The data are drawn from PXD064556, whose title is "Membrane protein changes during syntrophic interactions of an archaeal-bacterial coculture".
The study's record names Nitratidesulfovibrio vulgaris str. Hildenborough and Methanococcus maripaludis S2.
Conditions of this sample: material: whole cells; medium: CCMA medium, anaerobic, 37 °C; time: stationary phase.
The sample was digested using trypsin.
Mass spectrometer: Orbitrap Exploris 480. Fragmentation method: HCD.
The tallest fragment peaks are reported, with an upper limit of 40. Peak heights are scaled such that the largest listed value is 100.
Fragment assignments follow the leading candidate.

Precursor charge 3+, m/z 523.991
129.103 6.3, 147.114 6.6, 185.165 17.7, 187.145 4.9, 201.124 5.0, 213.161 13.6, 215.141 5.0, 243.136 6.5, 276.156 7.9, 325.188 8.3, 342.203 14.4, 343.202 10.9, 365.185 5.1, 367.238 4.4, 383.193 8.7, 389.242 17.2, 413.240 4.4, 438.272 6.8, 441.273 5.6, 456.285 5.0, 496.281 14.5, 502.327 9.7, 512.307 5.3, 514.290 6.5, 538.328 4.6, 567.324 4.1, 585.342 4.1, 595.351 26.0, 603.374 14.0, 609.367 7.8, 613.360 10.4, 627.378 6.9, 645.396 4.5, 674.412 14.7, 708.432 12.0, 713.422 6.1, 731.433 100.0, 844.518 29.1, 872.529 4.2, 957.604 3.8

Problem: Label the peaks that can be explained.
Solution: 147.11 y1 +K, 276.16 y2 +E, 389.24 y3 +L, 502.33 y4 +I, 603.37 y5 +T, 674.41 y6 +A, 731.43 y7 +G, 844.52 y8 +L, 957.60 y9 +L, 213.16 b2 +VL, 342.20 b3 +E, 441.27 b4 +V, 512.31 b5 +A, 613.36 b6 +T, 129.10 y1-H2O, 713.42 y7-H2O, 595.35 b6-H2O, 708.43 b7-H2O, 185.17 a2, 187.15 int TL-CO, 215.14 int TL, 243.14 int LE, 343.20 int LGAT, 413.24 int LEVA

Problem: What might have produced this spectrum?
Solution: VLEVATLLGATILEK (99%)